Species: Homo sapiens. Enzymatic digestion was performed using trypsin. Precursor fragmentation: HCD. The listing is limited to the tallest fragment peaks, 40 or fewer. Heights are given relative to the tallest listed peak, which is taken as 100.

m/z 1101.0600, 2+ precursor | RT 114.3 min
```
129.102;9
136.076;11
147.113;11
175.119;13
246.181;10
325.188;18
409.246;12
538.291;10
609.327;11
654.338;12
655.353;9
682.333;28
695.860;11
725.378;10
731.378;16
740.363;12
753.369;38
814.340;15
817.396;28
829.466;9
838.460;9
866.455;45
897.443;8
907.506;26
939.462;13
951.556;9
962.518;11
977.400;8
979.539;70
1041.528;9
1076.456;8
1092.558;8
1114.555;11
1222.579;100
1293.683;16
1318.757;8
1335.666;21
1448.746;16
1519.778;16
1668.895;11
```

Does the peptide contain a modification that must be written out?
No, nothing to report.

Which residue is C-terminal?
Lysine, written K.

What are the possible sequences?
#1 PLNYGHALLPGEGAAMAEYVK, 99%

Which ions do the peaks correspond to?
y1-H2O	129.102
imm(Y)	136.076
y1	147.113
y2	246.181
b3	325.188
y3	409.246
y4	538.291
y5	609.327
a6	654.338
b6	682.333
b14(2+)	695.860
a7	725.378
b15(2+)	731.378
y6	740.363
b7	753.369
a8	838.460
b8	866.455
y9	939.462
b9-NH3	962.518
b9	979.539
y12	1222.579
y13	1335.666
y14	1448.746
y15	1519.778

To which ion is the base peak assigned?
You are looking at y12 at m/z 1222.579, which corresponds to the last 12 residues (PGEGAAMAEYVK), charge 1+.

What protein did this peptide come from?
NF-kappa-B-activating protein (NKAP, Q8N5F7), residues 306 to 326.

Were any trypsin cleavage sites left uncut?
No, none.